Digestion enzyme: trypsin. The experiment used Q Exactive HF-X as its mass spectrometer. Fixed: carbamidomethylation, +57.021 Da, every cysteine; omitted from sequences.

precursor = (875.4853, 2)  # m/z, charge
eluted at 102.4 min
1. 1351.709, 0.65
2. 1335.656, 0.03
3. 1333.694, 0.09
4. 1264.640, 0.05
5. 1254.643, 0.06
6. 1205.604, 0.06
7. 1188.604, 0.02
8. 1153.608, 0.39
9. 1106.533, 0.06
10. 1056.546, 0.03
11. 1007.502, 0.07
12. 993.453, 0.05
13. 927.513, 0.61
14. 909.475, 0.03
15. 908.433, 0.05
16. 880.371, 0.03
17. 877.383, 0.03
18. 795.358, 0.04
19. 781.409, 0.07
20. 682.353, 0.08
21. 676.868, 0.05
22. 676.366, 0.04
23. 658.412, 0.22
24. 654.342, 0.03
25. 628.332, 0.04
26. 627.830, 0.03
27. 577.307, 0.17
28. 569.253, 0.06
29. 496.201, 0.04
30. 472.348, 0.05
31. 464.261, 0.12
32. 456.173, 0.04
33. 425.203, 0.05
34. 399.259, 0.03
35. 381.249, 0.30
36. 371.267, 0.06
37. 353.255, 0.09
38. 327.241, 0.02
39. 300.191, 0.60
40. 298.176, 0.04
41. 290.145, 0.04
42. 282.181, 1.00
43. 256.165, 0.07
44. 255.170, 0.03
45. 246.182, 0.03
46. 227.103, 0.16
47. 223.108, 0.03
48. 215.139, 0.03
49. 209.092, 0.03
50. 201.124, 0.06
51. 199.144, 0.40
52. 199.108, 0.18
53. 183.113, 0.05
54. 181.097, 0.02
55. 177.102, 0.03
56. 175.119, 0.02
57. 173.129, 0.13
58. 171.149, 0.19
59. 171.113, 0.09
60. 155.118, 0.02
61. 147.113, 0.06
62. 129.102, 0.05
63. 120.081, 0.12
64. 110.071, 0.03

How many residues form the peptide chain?
Residue count: 17.

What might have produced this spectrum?
VVTVPTPEPGDGELLVK (confidence 99%)

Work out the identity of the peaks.
147.113: y1, 246.182: y2, 472.348: y4, 658.412: y6, 927.513: y9, 464.261: y9^2, 1056.546: y10, 1153.608: y11, 577.307: y11^2, 1254.643: y12, 627.830: y12^2, 1351.709: y13, 199.144: b2, 300.191: b3, 399.259: b4, 129.102: y1-18, 1333.694: y13-18, 282.181: b3-18, 381.249: b4-18, 171.149: a2, 371.267: a4, 171.113: int. PT-28, 173.129: int. VT-28, 181.097: int. PT-18, 183.113: int. VT-18, 199.108: int. PT, 201.124: int. VT, 209.092: int. PE-18, 227.103: int. PE, 298.176: int. TVP, 425.203: int. PTPE, 456.173: int. PGDGE, 496.201: int. PEPGD, 569.253: int. PGDGEL, 628.332: y12^2 isotope